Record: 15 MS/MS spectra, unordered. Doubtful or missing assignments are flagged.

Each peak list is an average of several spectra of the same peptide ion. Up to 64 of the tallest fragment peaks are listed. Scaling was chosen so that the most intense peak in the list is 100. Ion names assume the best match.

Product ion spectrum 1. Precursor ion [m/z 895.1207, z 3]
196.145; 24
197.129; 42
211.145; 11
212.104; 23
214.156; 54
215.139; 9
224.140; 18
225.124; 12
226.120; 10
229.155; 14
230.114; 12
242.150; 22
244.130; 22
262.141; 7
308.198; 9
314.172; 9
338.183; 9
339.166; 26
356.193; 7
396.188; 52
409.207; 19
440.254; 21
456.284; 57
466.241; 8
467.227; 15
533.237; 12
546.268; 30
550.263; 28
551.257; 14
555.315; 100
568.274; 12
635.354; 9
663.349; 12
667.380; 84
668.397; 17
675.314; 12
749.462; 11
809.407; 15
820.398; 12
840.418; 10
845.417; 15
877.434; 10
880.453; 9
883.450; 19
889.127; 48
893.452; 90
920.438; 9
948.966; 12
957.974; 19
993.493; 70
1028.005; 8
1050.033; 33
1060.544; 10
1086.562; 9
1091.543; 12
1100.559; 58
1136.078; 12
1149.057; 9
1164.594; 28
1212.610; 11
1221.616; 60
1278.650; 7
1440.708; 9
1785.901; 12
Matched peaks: y2 (262.141); y3 (409.207); y4 (546.268); y5 (675.314); y7 (845.417); y9 (1086.562); y13^2 (809.407); y15 (1785.901); y15^2 (893.452); y16^2 (957.974); y17^2 (993.493); y18^2 (1050.033); y19^2 (1100.559); y20^2 (1136.078); y21^2 (1164.594); y22^2 (1221.616); b2 (242.150); b3 (356.193); y2-H2O (244.130); y16-H2O^2 (948.966); y22-H2O^2 (1212.610); b2-H2O (224.140); b2-NH3 (225.124); b3-H2O (338.183); b3-NH3 (339.166); b4-NH3 (396.188); b5-H2O (466.241); b5-NH3 (467.227); b6-NH3 (568.274); b9-H2O (880.453); b20-H2O^2 (1060.544); a2 (214.156); prec-H2O^3 (889.127); internal-TI-H2O (197.129); internal-GAT-H2O (212.104); internal-TI (215.139); internal-GAT (230.114); internal-IAE (314.172)
Sequence: QLNGATIAEPAPYRDIQGLEHFDK, 99%
PTMs: none | Share of listed intensity explained: 63%

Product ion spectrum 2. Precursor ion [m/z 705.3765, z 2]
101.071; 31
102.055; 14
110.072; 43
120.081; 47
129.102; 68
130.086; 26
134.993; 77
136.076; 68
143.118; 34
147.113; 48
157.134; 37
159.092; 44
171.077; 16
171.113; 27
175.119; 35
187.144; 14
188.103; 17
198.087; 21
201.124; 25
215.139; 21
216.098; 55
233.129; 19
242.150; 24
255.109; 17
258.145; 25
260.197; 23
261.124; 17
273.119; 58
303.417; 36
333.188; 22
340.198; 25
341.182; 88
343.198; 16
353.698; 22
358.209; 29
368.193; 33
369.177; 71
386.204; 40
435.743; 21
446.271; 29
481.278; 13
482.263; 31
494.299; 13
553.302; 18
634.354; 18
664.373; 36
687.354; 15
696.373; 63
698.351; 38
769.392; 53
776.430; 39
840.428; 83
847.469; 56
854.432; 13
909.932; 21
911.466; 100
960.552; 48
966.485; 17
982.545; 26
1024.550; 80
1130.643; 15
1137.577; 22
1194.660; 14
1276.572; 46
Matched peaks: y1 (147.113); y2 (260.197); y4 (494.299); y6 (698.351); y8 (840.428); y9 (911.466); y10 (1024.550); y12 (1194.660); b2 (216.098); b3 (273.119); b4 (386.204); y1-H2O (129.102); y1-NH3 (130.086); y6-CH4SO (634.354); y8-CH4SO (776.430); y9-CH4SO (847.469); y10-CH4SO (960.552); y12-CH4SO (1130.643); b2-H2O (198.087); b3-H2O (255.109); b4-H2O (368.193); b4-NH3 (369.177); b5-H2O (481.278); b5-NH3 (482.263); b6-NH3 (553.302); a1 (101.071); a2 (188.103); a4 (358.209); prec-H2O^2 (696.373); internal-GI-CO (143.118); internal-GI (171.113); internal-SGI (258.145); Y immonium (136.076)
Sequence: QSGILAAAGM[Oxidation]YALK, 99%
PTMs: oxidation on M10 | Share of listed intensity explained: 59%

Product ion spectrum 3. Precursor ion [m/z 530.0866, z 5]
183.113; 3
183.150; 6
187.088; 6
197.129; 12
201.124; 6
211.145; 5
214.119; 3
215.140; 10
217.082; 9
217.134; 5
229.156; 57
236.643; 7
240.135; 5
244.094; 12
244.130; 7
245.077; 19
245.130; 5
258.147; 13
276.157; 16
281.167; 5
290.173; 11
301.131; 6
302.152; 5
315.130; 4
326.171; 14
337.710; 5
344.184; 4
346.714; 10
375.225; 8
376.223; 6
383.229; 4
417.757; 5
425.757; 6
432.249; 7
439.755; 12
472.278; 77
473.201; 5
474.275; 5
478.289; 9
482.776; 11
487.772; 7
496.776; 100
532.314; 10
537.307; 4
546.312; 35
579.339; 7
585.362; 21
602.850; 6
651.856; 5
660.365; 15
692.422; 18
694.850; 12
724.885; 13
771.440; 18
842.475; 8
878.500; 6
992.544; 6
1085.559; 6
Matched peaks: y2 (276.157); y3 (375.225); y4 (472.278); y4^2 (236.643); y5 (585.362); y6 (771.440); y7 (842.475); y9 (1085.559); b4 (478.289); b5 (579.339); b5^2 (290.173); b6 (692.422); b6^2 (346.714); b7 (878.500); b7^2 (439.755); b8 (992.544); b8^2 (496.776); b9^2 (546.312); b10^2 (602.850); b11^2 (660.365); b12^2 (724.885); y2-H2O (258.147); b5-H2O^2 (281.167); b6-H2O^2 (337.710); b8-H2O^2 (487.772); b9-H2O^2 (537.307); b11-NH3^2 (651.856); internal-LP-CO (183.150); internal-PV (197.129); internal-LP (211.145); internal-NV (214.119); internal-TL (215.140); internal-DE-CO (217.082); internal-DQ (244.094); internal-DE (245.077); internal-WN (301.131); internal-DQA (315.130); internal-PVE (326.171)
Sequence: RAIHTLWNVLDELDQAWLPVEK, 99%
PTMs: none | Share of listed intensity explained: 76%

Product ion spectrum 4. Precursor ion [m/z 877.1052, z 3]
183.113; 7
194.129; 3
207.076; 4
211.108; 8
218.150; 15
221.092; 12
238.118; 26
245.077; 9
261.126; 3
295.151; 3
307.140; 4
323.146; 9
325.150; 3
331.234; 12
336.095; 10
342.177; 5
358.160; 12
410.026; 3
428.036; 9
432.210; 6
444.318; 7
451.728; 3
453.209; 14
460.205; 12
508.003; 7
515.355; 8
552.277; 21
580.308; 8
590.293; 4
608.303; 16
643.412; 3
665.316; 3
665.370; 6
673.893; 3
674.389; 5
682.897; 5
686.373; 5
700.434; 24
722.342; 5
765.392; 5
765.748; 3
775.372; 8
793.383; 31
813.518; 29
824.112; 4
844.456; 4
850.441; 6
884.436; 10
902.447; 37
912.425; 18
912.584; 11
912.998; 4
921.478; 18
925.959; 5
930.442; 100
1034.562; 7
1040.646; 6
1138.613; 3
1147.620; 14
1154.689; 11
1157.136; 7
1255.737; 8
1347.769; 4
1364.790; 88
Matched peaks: y2 (218.150); y3 (331.234); y4 (444.318); y5 (515.355); y6 (643.412); y7 (700.434); y8 (813.518); y9 (912.584); y10 (1040.646); y11 (1154.689); y12 (1255.737)
Sequence: REDLLH[Phospho]GGAH[Phospho]KTNQVLGQALLAK, 99%
PTMs: phosphorylation on H6 and phosphorylation on H10 | Share of listed intensity explained: 17%

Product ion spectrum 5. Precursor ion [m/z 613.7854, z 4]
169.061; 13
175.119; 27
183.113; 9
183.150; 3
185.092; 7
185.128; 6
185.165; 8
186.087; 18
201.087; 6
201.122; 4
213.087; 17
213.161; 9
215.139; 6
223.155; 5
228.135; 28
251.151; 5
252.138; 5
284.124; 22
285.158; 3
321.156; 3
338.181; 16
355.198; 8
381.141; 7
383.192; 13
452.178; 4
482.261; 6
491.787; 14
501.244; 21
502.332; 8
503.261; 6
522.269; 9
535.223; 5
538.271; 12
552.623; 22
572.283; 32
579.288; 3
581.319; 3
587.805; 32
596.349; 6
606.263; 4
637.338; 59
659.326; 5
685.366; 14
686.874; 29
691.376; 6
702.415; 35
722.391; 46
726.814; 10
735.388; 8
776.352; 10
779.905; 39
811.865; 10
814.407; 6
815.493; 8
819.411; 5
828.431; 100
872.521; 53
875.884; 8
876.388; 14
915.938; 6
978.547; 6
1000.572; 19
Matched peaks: y1 (175.119); y2 (338.181); y3 (501.244); y4 (572.283); y5 (685.366); y6 (814.407); y12^2 (735.388); b2 (169.061); b5 (535.223); b6 (606.263); y2-NH3 (321.156)
Sequence: Q[Gln->pyro-Glu]GTHQAM[Oxidation]DDIRESVAELAYYR, 99%
PTMs: cyclisation to pyroglutamate on Q1 and oxidation on M7 | Share of listed intensity explained: 16%

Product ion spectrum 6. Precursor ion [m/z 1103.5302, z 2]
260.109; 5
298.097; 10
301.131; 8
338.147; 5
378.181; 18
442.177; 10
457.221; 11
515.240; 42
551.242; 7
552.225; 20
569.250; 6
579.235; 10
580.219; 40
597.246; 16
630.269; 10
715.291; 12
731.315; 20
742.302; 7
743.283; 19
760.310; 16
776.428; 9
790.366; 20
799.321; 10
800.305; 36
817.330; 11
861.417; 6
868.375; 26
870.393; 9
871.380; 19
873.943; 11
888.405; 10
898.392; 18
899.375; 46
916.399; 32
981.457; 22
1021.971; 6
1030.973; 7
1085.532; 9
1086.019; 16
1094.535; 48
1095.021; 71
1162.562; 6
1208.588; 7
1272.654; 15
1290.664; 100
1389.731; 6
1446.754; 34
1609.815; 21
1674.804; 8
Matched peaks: y3 (378.181); y4 (515.240); y5 (630.269); y6 (731.315); y7 (868.375); y8 (981.457); y9 (1094.535); y11 (1290.664); y12 (1389.731); y13 (1446.754); y14 (1609.815); y15^2 (873.943); b2 (260.109); b5 (597.246); b6 (760.310); b7 (817.330); b8 (916.399); y11-H2O (1272.654); b4-H2O (442.177); b5-H2O (579.235); b5-NH3 (580.219); b6-H2O (742.302); b6-NH3 (743.283); b7-H2O (799.321); b7-NH3 (800.305); b8-H2O (898.392); b8-NH3 (899.375); b11-NH3 (1208.588); b15-NH3 (1674.804); b18-NH3^2 (1021.971); a5 (569.250); a8 (888.405); prec-NH3^2 (1095.021); internal-HC[Carbamidomethyl] (298.097); internal-HY (301.131); internal-AEH (338.147); internal-HYGV (457.221)
Sequence: QMAEHYGVPVILHTDHC[Carbamidomethyl]AK, 99%
PTMs: carbamidomethylation on C17 | Share of listed intensity explained: 85%

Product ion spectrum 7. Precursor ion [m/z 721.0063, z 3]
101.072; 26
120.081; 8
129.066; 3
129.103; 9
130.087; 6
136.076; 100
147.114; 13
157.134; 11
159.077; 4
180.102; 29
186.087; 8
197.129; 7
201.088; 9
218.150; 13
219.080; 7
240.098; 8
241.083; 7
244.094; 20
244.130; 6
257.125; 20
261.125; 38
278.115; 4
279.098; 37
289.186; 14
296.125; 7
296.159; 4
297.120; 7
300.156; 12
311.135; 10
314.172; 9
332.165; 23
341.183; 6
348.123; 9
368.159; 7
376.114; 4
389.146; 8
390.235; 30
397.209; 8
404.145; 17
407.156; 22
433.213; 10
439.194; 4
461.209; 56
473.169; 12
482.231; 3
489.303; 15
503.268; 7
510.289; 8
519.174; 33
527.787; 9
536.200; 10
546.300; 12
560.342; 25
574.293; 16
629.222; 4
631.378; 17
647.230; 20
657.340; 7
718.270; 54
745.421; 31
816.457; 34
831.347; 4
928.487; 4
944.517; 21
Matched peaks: y1 (147.114); y2 (218.150); y3 (289.186); y4 (390.235); y5 (489.303); y6 (560.342); y7 (631.378); y8 (745.421); y9 (816.457); y10 (944.517); b2 (241.083); b3 (404.145); b4 (519.174); b5 (647.230); b6 (718.270); b7 (831.347); y1-H2O (129.103); y1-NH3 (130.087); b5-H2O (629.222); internal-AN (186.087); internal-AQ[Deamidated] (201.088); internal-DQ (244.094); internal-TAA (244.130); internal-ANA (257.125); internal-YD (279.098); internal-LAD (300.156); internal-YDQ (407.156); internal-EYDQ (536.200); Q immonium (101.072); Y immonium (136.076)
Sequence: Q[Gln->pyro-Glu]EYDQALADAQ[Deamidated]QANAAVTAAK, 55%; Q[Gln->pyro-Glu]EYDQALADAQQAN[Deamidated]AAVTAAK, 35%
Localization is not certain.

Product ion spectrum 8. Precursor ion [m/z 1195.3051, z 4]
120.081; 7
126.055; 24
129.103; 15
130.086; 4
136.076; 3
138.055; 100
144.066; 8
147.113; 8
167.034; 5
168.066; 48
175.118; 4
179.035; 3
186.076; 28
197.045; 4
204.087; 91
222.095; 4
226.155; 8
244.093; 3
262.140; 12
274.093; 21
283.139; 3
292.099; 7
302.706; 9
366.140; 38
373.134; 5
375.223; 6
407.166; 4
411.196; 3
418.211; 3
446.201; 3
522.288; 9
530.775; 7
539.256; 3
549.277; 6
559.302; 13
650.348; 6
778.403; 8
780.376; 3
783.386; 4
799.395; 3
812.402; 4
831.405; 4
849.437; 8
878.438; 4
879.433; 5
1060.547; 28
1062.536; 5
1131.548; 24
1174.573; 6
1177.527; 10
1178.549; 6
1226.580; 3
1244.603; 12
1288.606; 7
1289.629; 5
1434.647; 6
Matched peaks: y1 (147.113); y2 (262.140); y3 (375.223); y4 (522.288); y5 (650.348); y6 (778.403); y7 (849.437); y9 (1060.547); y9^2 (530.775); y10 (1174.573); y11 (1289.629); b2 (226.155); b7 (783.386); b12 (1244.603); y1-H2O (129.103); y1-NH3 (130.086); y21-H2O^2 (1177.527); b12-H2O (1226.580); b21-H2O^2 (1062.536); internal-PNA (283.139); internal-PNAQ (411.196); internal-PSGGF (446.201); internal-PNAQQ (539.256); F immonium (120.081)
Sequence: PKPTETETTTGTPSGGFLLEPQHNVM[Oxidation]QM[Oxidation]GGDFAN[Deamidated]NPNAQQFIDK, 45%; PKPTETETTTGTPSGGFLLEPQHN[Deamidated]VM[Oxidation]QM[Oxidation]GGDFANNPNAQQFIDK, 40%; PKPTETETTTGTPSGGFLLEPQHNVM[Oxidation]QM[Oxidation]GGDFANN[Deamidated]PNAQQFIDK, 5%
Localization is not certain.

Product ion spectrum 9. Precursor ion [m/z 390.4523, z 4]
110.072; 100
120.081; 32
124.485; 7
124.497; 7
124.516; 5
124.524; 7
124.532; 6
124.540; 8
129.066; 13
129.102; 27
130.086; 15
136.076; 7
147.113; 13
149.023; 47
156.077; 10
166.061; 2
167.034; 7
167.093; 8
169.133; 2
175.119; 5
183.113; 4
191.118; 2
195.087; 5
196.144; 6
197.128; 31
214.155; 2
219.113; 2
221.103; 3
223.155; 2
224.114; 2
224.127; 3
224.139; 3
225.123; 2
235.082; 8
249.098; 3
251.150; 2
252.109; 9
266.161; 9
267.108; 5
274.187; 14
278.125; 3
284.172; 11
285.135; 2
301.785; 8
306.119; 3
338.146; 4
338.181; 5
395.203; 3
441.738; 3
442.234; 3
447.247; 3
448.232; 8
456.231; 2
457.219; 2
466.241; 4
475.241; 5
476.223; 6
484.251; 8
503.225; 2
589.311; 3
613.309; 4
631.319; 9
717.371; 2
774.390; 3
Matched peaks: y1 (147.113); y2 (284.172); y4 (484.251); y5 (631.319); y1-H2O (129.102); y1-NH3 (130.086); y2-H2O (266.161); y3-H2O (395.203); y4-H2O (466.241); y5-H2O (613.309); b2-H2O (224.139); b2-NH3 (225.123); b3-H2O (338.181); b4-H2O (475.241); b4-NH3 (476.223); b5-NH3 (589.311); b6-NH3 (717.371); b7-NH3 (774.390); b8-NH3^2 (456.231); a2 (214.155); internal-GH-CO (167.093); internal-FA-CO (191.118); internal-GH (195.087); internal-FA (219.113); internal-HL-CO (223.155); internal-NH-CO (224.114); internal-EH-H2O (249.098); internal-HL (251.150); internal-NH (252.109); internal-EH (267.108); internal-HF (285.135); internal-AEH (338.146); H immonium (110.072); F immonium (120.081)
Sequence: QINHLQGHFAEHK, 90%
PTMs: none | Share of listed intensity explained: 57%

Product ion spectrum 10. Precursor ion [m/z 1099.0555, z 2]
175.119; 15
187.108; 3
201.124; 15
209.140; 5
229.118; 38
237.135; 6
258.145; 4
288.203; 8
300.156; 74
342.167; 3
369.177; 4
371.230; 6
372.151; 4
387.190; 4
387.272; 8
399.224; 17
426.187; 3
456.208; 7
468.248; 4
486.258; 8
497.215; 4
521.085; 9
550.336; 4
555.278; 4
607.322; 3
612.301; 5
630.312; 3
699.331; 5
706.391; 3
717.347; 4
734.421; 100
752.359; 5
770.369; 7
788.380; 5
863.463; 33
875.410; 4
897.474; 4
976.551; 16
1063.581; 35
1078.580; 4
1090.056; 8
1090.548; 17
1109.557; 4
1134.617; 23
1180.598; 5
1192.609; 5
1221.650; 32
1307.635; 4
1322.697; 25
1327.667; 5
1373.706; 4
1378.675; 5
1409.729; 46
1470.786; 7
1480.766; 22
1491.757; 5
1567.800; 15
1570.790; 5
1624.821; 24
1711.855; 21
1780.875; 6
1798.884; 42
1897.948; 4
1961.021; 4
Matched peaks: y1 (175.119); y2 (288.203); y10 (1109.557); y10^2 (555.278); y11 (1180.598); y12 (1327.667); y14 (1570.790); b4-NH3 (497.215); prec-H2O^2 (1090.056); prec-NH3^2 (1090.548)
Sequence: QWQAIDKFAGENTIYGSIR, 90%
PTMs: none | Share of listed intensity explained: 9%

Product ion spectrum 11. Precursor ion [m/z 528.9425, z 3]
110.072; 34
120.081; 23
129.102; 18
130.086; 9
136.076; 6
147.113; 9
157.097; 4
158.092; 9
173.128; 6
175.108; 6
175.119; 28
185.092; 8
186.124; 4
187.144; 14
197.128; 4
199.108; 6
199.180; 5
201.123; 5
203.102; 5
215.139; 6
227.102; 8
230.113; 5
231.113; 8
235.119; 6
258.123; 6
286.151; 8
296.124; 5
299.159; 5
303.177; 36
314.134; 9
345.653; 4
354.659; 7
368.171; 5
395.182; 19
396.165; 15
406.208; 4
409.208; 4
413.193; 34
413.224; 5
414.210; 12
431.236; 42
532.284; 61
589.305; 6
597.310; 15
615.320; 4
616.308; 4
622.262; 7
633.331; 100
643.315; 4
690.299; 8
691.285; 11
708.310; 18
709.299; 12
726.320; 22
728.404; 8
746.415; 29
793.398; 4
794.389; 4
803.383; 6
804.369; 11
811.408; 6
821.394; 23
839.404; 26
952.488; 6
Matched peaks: y1 (175.119); y3 (303.177); y4 (431.236); y5 (532.284); y6 (633.331); y7 (746.415); b3 (413.193); b6 (726.320); b7 (839.404); b8 (952.488); y1-NH3 (158.092); y3-NH3 (286.151); y4-H2O (413.224); y4-NH3 (414.210); y6-H2O (615.320); y6-NH3 (616.308); y7-H2O (728.404); b2-H2O (258.123); b3-H2O (395.182); b3-NH3 (396.165); b5-NH3 (622.262); b6-H2O (708.310); b6-NH3 (709.299); b6-H2O^2 (354.659); b7-H2O (821.394); a7 (811.408); internal-SI-CO (173.128); internal-TT-CO (175.108); internal-TT-H2O (185.092); internal-LT-CO (187.144); internal-LT-H2O (197.128); internal-PE-CO (199.108); internal-SI (201.123); internal-TT (203.102); internal-LT (215.139); internal-PE (227.102); internal-TQ (230.113); internal-HP (235.119); internal-PES-H2O (296.124); internal-PES (314.134); H immonium (110.072); F immonium (120.081)
Sequence: QFHPESILTTQGAR, 99%
PTMs: none | Share of listed intensity explained: 82%

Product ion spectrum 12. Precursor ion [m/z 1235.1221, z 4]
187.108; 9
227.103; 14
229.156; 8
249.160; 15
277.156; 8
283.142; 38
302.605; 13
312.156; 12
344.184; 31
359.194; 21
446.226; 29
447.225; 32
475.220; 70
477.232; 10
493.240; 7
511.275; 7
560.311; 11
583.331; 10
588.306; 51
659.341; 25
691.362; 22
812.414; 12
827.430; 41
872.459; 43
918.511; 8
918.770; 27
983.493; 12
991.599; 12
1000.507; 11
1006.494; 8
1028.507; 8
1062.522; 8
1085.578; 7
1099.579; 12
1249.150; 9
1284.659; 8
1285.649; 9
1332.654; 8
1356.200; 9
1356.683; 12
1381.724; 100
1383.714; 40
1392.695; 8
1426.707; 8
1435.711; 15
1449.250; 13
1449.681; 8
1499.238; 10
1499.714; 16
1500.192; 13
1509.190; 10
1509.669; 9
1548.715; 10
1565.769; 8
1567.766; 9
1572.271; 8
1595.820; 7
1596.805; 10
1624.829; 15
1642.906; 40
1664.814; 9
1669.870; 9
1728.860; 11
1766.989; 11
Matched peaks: y3 (359.194); y4 (446.226); y8 (872.459); y9 (1000.507); y10 (1099.579); y12 (1284.659); y13 (1381.724); y13^2 (691.362); y15 (1595.820); b3 (312.156); b4 (475.220); b5 (588.306); b6 (659.341); b14 (1565.769); b15 (1664.814); b14-NH3 (1548.715); a4 (447.225); a5 (560.311); internal-VS (187.108); internal-PE (227.103); internal-YI-CO (249.160); internal-YI (277.156); internal-PGQ (283.142); y12 iso1 (1285.649); y15 iso1 (1596.805)
Sequence: Q[Gln->pyro-Glu]TVYIASPESQQIHVWN[Deamidated]LN[Deamidated]HEGALTLTQVVDVPGQVQPMVVSPDK, 90%
PTMs: cyclisation to pyroglutamate on Q1, deamidation on N17 and deamidation on N19 | Share of listed intensity explained: 53%

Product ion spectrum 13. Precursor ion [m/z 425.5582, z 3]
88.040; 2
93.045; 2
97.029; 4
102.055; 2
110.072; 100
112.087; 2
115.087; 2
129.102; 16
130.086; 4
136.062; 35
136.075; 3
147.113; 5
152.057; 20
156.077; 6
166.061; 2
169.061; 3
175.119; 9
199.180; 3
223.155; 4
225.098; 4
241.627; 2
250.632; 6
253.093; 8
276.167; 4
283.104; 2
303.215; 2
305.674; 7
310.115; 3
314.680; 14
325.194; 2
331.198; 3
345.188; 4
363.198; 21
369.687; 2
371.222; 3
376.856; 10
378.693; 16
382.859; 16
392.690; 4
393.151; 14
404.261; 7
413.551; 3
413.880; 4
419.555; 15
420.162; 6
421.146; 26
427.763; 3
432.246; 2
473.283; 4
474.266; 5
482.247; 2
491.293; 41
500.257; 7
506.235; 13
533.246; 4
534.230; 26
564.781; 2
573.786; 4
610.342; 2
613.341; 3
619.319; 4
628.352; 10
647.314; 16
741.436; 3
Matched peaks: y1 (147.113); y2 (303.215); y3 (404.261); y4 (491.293); y5 (628.352); y5^2 (314.680); y6 (741.436); y6^2 (371.222); y7^2 (427.763); y8^3 (331.198); b2 (169.061); b4 (421.146); b5 (534.230); b6 (647.314); b7^2 (392.690); b10^2 (564.781); y1-H2O (129.102); y1-NH3 (130.086); y4-H2O (473.283); y4-NH3 (474.266); y5-H2O (610.342); y5-H2O^2 (305.674); a4 (393.151); a5 (506.235); a6 (619.319); prec-H2O^3 (419.555); internal-HS (225.098); internal-DH (253.093); internal-GDH (310.115); internal-STR (345.188); internal-HSTR (482.247); D immonium (88.040); H immonium (110.072); R-NH3 immonium (112.087)
Sequence: Q[Gln->pyro-Glu]GDHLLHSTRK, 99%
PTMs: cyclisation to pyroglutamate on Q1 | Share of listed intensity explained: 65%

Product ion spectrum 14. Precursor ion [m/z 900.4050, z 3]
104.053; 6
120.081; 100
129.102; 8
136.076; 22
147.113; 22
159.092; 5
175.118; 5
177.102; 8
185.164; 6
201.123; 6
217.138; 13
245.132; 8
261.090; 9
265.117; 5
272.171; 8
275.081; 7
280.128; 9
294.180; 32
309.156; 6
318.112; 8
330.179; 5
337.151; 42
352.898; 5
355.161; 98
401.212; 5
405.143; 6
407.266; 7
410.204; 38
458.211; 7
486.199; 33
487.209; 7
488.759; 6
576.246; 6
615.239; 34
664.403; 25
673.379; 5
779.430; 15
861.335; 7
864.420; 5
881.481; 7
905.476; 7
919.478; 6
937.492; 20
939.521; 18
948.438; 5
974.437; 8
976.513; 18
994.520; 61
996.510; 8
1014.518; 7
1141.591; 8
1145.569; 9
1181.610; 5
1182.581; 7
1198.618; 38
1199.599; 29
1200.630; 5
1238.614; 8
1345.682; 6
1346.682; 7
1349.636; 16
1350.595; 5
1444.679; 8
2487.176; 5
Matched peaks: y1 (147.113); y2 (294.180); y3 (407.266); y6 (664.403); y7 (779.430); y9 (937.492); y10 (994.520); y11 (1141.591); y12 (1198.618); y13 (1345.682); b4 (355.161); b5 (486.199); b6 (615.239); y1-H2O (129.102); y9-H2O (919.478); y10-H2O (976.513); y10-H2O^2 (488.759); b3-H2O (280.128); b4-H2O (337.151); b8-H2O (861.335); b9-H2O (974.437); a5 (458.211); internal-SL (201.123); internal-ME (261.090); internal-YT (265.117); internal-GME (318.112); internal-SGME (405.143); M immonium (104.053); F immonium (120.081); Y immonium (136.076); b5 iso1 (487.209); y13 iso1 (1346.682)
Sequence: Q[Gln->pyro-Glu]VSGMEYTLC[Carbamidomethyl]N[Deamidated]SFGFGGTN[Deamidated]GSLIFK, 99%
PTMs: cyclisation to pyroglutamate on Q1, carbamidomethylation on C10, deamidation on N11 and deamidation on N19 | Share of listed intensity explained: 71%

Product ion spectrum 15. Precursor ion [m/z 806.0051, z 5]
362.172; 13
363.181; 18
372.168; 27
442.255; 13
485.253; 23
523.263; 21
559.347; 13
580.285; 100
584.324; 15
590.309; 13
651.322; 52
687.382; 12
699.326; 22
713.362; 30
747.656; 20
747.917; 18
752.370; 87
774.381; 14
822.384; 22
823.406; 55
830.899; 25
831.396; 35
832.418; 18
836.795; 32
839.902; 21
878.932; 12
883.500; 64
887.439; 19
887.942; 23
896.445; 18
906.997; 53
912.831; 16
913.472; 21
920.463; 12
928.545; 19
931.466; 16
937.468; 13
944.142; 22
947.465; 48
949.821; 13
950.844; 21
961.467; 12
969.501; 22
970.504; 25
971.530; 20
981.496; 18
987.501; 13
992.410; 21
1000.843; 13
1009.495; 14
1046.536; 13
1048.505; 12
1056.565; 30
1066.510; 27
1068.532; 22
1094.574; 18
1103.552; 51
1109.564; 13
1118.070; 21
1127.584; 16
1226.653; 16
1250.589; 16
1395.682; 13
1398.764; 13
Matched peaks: y5 (523.263); y6 (580.285); y7 (651.322); y8 (752.370); y9 (823.406); y10 (1009.495); y11 (1066.510); y19^2 (961.467); y21^2 (1068.532); y22^2 (1118.070); b16^2 (839.902); b17^2 (896.445); b22^3 (774.381); b27^3 (949.821); b28^3 (987.501); y11-H2O (1048.505); y22-NH3^2 (1109.564); b16-H2O^2 (830.899); b16-NH3^2 (831.396); b17-H2O^2 (887.439); b17-NH3^2 (887.942); b18-NH3^2 (937.468); b21-H2O^2 (1094.574)
Sequence: QVSDGVAHIHASFNNTIVTITDRQGNALGWATAGGSGFR, 90%
PTMs: none | Share of listed intensity explained: 42%

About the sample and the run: Origin (species): Escherichia coli. For these spectra the fragmentation method was HCD.